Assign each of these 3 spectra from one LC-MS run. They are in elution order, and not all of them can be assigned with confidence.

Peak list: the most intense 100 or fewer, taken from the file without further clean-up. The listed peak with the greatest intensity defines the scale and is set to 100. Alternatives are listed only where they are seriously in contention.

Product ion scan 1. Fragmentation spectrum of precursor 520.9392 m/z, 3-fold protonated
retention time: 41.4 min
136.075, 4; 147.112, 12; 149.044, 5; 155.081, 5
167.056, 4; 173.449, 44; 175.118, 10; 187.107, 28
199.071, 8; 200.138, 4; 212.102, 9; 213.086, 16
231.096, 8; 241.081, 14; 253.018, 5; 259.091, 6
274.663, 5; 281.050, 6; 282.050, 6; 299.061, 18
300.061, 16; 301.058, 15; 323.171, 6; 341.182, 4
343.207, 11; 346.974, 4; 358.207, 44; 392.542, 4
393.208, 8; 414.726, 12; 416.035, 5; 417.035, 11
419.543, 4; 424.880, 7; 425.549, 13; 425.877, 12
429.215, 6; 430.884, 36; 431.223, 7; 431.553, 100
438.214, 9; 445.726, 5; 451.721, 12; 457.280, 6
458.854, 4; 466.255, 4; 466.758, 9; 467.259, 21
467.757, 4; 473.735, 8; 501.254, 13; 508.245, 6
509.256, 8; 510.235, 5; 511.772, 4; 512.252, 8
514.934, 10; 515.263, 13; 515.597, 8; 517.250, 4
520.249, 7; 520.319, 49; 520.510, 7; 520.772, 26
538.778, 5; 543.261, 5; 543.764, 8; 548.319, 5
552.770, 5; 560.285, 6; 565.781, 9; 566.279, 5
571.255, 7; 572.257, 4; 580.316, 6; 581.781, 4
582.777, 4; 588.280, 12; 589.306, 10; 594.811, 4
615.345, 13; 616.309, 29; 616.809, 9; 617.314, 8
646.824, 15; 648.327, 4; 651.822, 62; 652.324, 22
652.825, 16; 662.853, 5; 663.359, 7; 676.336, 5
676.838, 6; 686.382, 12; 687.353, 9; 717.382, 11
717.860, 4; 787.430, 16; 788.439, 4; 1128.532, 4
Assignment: KAC[+58.0055]NIK[+58.0055]TASAVPNK, probability 40%
Annotated peaks:
147.112	y1
358.207	y3
457.280	y4
615.345	y6
686.382	y7
787.430	y8
200.138	b2
588.280	b5
438.214	b7++
473.735	b8++
517.250	b9++
552.770	b10++
341.182	y3-NH3
571.255	b5-NH3
429.215	b7-H2O++
508.245	b9-H2O++
543.764	b10-H2O++
560.285	a5
514.934	precursor-H2O+++
515.263	precursor-NH3+++
515.597	precursor-NH3+++ isotope
572.257	b5-NH3 isotope
788.439	y8 isotope

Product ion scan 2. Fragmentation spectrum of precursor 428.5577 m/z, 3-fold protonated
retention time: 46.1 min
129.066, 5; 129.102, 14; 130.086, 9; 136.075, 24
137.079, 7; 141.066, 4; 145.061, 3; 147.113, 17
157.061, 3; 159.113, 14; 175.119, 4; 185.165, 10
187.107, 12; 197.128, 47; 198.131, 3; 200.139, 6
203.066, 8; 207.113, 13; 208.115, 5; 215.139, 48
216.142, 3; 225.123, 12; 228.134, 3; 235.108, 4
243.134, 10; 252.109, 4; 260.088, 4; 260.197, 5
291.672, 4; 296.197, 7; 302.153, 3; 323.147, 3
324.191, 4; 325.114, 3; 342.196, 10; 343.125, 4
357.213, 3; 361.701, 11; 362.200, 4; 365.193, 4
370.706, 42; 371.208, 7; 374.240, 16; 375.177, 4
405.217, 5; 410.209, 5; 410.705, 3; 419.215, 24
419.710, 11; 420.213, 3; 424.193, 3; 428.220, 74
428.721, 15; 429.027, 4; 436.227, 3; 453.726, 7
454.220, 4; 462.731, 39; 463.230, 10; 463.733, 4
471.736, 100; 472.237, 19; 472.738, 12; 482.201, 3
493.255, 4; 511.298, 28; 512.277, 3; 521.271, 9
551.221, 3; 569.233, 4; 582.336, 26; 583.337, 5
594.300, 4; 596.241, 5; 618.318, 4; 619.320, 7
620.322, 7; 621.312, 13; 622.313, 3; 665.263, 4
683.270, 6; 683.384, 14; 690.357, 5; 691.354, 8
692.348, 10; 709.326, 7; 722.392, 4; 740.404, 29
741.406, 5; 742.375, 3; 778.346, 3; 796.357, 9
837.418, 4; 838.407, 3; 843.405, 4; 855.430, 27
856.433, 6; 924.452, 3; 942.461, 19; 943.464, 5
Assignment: ELVSN[+0.9840]GTAHNIK, probability 99%
Monoisotopic mass: 1282.6517 Da
Annotated peaks:
147.113	y1
260.197	y2
374.240	y3
511.298	y4
582.336	y5
291.672	y5++
683.384	y6
740.404	y7
370.706	y7++
855.430	y8
942.461	y9
471.736	y9++
521.271	y10++
243.134	b2
129.102	y1-H2O
130.086	y1-NH3
357.213	y3-NH3
722.392	y7-H2O
361.701	y7-H2O++
837.418	y8-H2O
838.407	y8-NH3
419.215	y8-H2O++
419.710	y8-NH3++
924.452	y9-H2O
462.731	y9-H2O++
225.123	b2-H2O
324.191	b3-H2O
215.139	a2
159.113	int. VS-CO
187.107	int. VS
200.139	int. NI-CO
203.066	int. SN[+0.9840]
228.134	int. NI
252.109	int. HN
260.088	int. SN[+0.9840]G
323.147	int. AHN
365.193	int. HNI
424.193	int. TAHN
436.227	int. AHNI
216.142	a2 isotope
362.200	y7-H2O++ isotope
371.208	y7++ isotope
420.213	y8-NH3++ isotope
463.230	y9-H2O++ isotope
463.733	y9-H2O++ 2nd isotope
472.237	y9++ isotope
472.738	y9++ 2nd isotope
583.337	y5 isotope
741.406	y7 isotope
856.433	y8 isotope
943.464	y9 isotope

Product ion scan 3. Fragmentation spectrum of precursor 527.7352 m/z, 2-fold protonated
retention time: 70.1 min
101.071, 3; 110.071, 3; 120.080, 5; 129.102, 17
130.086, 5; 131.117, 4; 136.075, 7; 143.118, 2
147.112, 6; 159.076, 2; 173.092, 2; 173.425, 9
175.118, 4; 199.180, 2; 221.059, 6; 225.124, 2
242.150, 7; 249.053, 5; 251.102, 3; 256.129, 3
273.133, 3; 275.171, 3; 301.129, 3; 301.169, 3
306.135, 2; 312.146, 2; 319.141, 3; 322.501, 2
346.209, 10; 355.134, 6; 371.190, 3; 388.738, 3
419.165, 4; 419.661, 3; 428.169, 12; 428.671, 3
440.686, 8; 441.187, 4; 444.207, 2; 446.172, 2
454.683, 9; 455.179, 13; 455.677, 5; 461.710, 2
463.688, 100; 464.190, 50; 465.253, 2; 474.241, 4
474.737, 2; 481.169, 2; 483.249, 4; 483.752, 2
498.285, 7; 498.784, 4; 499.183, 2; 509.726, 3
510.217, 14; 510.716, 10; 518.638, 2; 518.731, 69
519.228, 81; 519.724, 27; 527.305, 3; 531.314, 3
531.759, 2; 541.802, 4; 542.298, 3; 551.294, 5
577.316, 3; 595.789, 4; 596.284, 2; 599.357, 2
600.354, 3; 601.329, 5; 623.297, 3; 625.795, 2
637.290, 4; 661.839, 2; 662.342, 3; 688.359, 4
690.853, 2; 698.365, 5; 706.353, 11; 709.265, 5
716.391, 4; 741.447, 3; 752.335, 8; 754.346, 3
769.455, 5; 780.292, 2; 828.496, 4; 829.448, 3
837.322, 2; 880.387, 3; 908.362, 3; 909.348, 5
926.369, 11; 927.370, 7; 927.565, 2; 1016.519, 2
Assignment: NWAAIDAGAK with a calcium ion in place of two protons (+37.947 Da); the site is not settled, probability 55%
Annotated peaks:
147.112	y1
275.171	y3
346.209	y4
499.183	y5
754.346	y8
301.129	b2
709.265	b6
780.292	b7
837.322	b8
908.362	b9
129.102	y1-H2O
130.086	y1-NH3
481.169	y5-H2O
461.710	y9-H2O++
355.134	b3-NH3
273.133	a2
518.731	precursor-H2O++
519.228	precursor-NH3++

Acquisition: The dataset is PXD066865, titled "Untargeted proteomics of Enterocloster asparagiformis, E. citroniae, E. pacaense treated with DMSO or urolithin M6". Recorded for this sample: material: cell lysate; treatment: vehicle (DMSO); time: 4 h. The digest was prepared with trypsin. These spectra were measured on Orbitrap Fusion.